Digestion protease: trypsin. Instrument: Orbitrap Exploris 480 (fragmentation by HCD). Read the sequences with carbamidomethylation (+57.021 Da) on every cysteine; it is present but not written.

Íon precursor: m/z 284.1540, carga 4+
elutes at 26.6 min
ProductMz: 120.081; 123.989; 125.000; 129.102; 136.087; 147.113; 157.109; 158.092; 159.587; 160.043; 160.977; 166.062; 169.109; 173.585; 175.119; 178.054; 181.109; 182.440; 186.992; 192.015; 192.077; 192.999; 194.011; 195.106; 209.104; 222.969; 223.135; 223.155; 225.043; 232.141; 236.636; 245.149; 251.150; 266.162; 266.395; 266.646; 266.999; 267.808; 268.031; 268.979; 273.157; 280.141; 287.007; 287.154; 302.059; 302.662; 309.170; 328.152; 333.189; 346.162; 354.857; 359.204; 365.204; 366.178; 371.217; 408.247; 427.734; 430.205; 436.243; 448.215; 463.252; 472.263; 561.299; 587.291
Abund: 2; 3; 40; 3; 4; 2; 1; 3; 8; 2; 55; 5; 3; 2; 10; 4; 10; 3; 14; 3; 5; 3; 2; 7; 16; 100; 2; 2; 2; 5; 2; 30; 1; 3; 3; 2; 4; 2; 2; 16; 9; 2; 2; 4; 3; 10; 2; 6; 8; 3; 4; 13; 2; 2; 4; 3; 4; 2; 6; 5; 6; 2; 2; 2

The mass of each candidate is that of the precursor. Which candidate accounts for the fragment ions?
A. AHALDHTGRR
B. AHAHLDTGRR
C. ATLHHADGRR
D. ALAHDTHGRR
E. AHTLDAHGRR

AHAHLDTGRR, candidate B.

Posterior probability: 0.99
What each peak is: 245.149 y4++, 209.104 b2+, 359.204 y6++, 181.109 a2+, 302.662 y5++, 175.119 y1+, 463.252 y8++, 371.217 y3-NH3+, 427.734 y7++, 354.857 y9+++, 266.395 y9++++, 158.092 y1-NH3+, 346.162 int HAH, 280.141 b3+, 587.291 y5-NH3+, 309.170 y8+++, 236.636 y4-NH3++, 266.646 y9++++ M+1, 472.263 y4-NH3+, 366.178 int HLD, 430.205 int DTGR, 157.109 y1-H2O+